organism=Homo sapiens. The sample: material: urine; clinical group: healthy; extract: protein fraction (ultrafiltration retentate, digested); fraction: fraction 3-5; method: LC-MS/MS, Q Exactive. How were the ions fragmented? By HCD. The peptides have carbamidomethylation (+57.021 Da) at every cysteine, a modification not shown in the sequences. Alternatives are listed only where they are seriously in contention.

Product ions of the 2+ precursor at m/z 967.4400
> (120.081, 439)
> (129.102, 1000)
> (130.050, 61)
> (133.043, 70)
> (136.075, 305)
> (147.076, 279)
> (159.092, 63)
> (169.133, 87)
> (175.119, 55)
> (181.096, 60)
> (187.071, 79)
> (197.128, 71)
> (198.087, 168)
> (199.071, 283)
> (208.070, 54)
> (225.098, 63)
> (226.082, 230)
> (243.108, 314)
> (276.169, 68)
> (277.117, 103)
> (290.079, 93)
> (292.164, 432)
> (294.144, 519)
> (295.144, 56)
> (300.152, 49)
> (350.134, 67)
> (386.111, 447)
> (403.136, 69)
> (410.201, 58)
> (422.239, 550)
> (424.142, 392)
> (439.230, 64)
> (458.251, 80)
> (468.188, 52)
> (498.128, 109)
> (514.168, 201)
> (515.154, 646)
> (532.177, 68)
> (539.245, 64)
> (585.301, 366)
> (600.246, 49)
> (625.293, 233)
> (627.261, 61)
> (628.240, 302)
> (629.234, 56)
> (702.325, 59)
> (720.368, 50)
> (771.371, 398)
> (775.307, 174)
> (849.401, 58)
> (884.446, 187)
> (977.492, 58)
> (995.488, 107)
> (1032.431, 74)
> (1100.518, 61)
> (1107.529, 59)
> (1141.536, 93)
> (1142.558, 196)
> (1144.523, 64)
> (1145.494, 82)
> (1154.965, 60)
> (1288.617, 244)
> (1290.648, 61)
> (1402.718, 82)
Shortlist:
* QNCELFEQLGEYKFQ picked at isotope +1 [90%]
Chemical formula: C86H125N21O28S; Bond coverage: 11 of 14; Protein: Albumin (ALB, P02768); Protein positions: 414-428; Order not shown by the fragments: Q1-N2, E7-Q8, G10-E11
Fragment matches:
mz,ion
147.076,y1
294.144,y2
422.239,y3
585.301,y4
771.371,y6
884.446,y7
1141.536,y9
1288.617,y10
243.108,b2
403.136,b3
532.177,b4
130.050,y1-NH3
277.117,y2-NH3
995.488,y8-NH3
225.098,b2-H2O
226.082,b2-NH3
386.111,b3-NH3
514.168,b4-H2O
515.154,b4-NH3
627.261,b5-H2O
628.240,b5-NH3
775.307,b6-NH3
1145.494,b9-NH3
187.071,internal GE
276.169,internal KF
290.079,internal CE
292.164,internal YK
300.152,internal LGE
350.134,internal GEY
439.230,internal YKF
120.081,immonium F
133.043,immonium C(cam)
136.075,immonium Y